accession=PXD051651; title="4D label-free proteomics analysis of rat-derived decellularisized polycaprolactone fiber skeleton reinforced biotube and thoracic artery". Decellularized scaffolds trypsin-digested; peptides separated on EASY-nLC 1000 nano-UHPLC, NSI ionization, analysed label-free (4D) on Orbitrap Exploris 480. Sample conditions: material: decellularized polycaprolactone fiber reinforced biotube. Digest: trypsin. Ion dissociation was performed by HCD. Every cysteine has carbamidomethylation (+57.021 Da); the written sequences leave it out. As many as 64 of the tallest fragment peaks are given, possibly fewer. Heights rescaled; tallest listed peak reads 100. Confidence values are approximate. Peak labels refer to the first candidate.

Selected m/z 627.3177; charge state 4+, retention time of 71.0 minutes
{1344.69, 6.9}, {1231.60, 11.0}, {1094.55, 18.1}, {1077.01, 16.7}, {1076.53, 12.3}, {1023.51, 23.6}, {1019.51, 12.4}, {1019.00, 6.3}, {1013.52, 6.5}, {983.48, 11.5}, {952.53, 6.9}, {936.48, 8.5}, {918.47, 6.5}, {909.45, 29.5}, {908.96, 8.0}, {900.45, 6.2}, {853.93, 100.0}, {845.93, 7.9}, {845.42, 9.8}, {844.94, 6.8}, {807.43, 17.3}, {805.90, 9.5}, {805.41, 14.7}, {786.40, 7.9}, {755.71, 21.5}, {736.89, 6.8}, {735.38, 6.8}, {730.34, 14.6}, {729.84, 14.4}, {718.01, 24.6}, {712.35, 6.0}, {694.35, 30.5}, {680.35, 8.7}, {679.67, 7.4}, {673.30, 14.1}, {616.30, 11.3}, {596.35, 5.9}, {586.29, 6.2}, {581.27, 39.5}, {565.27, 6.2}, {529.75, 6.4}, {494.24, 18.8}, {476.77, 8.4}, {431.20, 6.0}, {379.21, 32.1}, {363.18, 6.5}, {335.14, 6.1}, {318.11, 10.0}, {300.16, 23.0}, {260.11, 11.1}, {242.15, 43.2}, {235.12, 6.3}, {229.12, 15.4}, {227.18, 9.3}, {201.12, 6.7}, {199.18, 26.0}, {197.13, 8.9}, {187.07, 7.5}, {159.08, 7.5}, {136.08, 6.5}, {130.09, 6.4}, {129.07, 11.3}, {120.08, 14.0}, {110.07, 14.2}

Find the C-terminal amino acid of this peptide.
Arginine, R.

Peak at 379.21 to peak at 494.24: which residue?
The spacing comes out at 115.03. That corresponds to asparagine (N) with deamidation, residue mass 115.03.

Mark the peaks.
379.21 is y3, 494.24 is y4, 581.27 is y5, 694.35 is y6, 807.43 is y7, 936.48 is y8, 1023.51 is y9, 1094.55 is y10, 1231.60 is y11, 616.30 is y11++, 1344.69 is y12, 736.89 is y13++, 805.41 is y14++, 853.93 is y15++, 983.48 is y17++, 1019.00 is y18++, 679.67 is y18+++, 1076.53 is y19++, 718.01 is y19+++, 755.71 is y20+++, 129.07 is b2, 242.15 is b3, 918.47 is y8-H2O, 844.94 is y15-H2O++, 845.42 is y15-NH3++, 908.96 is y16-H2O++, 909.45 is y16-NH3++, 159.08 is int AS, 187.07 is int DA, 199.18 is int II-CO, 201.12 is int LS, 227.18 is int II, 229.12 is int ID, 235.12 is int PH, 260.11 is int MQ, 300.16 is int IDA, 318.11 is int DAM, 363.18 is int QPH, 431.20 is int IDAM, 110.07 is imm H, 120.08 is imm F, 1019.51 is y18++ iso1

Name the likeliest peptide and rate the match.
GAIIDAMQPHQLHASEILSN(+0.98)GFR
Assignment confidence: very strong

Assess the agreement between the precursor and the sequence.
Computed m/z 627.3181, giving -0.7 ppm error.

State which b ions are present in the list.
b2 and b3.